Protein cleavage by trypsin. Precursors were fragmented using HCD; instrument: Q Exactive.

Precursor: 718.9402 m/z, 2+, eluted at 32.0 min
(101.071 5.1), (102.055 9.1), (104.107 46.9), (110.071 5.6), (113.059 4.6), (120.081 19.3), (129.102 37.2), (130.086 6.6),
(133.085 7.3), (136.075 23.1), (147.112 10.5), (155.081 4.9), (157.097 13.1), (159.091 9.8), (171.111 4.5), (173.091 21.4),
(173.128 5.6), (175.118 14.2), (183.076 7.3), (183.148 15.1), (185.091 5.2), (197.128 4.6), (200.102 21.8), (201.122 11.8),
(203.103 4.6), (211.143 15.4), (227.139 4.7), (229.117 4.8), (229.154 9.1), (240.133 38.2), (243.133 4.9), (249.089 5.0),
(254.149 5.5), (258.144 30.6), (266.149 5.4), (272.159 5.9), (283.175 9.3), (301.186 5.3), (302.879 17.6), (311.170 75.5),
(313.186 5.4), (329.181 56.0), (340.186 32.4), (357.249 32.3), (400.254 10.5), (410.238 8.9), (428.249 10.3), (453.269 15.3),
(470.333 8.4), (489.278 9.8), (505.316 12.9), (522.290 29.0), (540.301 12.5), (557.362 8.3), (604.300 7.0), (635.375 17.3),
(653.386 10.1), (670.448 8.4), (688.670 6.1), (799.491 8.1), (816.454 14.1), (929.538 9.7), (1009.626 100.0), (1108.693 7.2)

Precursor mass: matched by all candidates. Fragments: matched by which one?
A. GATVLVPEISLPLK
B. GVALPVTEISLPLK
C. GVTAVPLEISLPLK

GVTAVPLEISLPLK, listed as C.

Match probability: 0.99
Labelled peaks: {"102.055": "Imm-E", "129.102": "a(2)", "130.086": "y(1)-NH3", "147.112": "y(1)", "155.081": "int. TA-H2O", "157.097": "b(2)", "171.111": "int. AV", "173.091": "int. TA", "173.128": "int. VT-CO", "183.148": "int. PL-CO", "197.128": "int. VP", "201.122": "int. VT", "211.143": "int. PL", "240.133": "b(3)-H2O", "243.133": "int. LE", "254.149": "int. VTA-H2O", "258.144": "b(3)", "272.159": "int. VTA", "301.186": "a(4)", "311.170": "b(4)-H2O", "329.181": "b(4)", "340.186": "int. PLE", "357.249": "y(3)", "400.254": "a(5)", "410.238": "b(5)-H2O", "428.249": "b(5)", "453.269": "int. PLEI", "470.333": "y(4)", "505.316": "y(9)²⁺", "540.301": "int. PLEIS", "557.362": "y(5)", "653.386": "int. PLEISL", "670.448": "y(6)", "799.491": "y(7)", "1009.626": "y(9)", "1108.693": "y(10)"}
Apparently also in the isolation window: AQIEVTSSYTM(ox)LVIDNVTR (3+), giving y(1) 175.118, b(2) 200.102, b(3) 313.186, y(4) 489.278, y(5) 604.300, y(7) 816.454, y(8) 929.538